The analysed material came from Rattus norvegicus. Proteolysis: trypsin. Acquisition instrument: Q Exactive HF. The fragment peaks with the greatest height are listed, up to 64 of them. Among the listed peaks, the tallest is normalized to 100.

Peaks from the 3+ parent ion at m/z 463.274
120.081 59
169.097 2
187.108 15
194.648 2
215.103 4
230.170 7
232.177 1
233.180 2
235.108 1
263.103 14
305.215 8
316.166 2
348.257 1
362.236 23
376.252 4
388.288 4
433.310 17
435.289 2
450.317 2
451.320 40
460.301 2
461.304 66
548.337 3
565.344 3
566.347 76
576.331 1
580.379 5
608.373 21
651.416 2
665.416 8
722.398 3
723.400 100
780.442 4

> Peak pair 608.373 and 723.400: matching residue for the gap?
The match is aspartate (D): gap 115.027, residue mass 115.027.

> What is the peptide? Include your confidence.
[+304.2071]-GVFDVDK[+304.2071]
How sure: high, 99%

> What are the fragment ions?
723.400 → b4
566.347 → y2
461.304 → b2
120.081 → immonium F
451.320 → y1
362.236 → b1
608.373 → b3
433.310 → a2
187.108 → DV-CO internal
263.103 → FD internal
305.215 → whole tag
665.416 → y3
580.379 → a3
215.103 → DV internal
780.442 → y4
548.337 → y2-H2O
235.108 → FD-CO internal

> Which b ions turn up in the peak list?
b1, b2, b3 and b4.

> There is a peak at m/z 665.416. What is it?
m/z 665.416 is labelled y3, which refers to the last 3 residues (VDK), charge 1+.

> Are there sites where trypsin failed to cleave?
None present.

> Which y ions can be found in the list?
y1, y2, y3 and y4.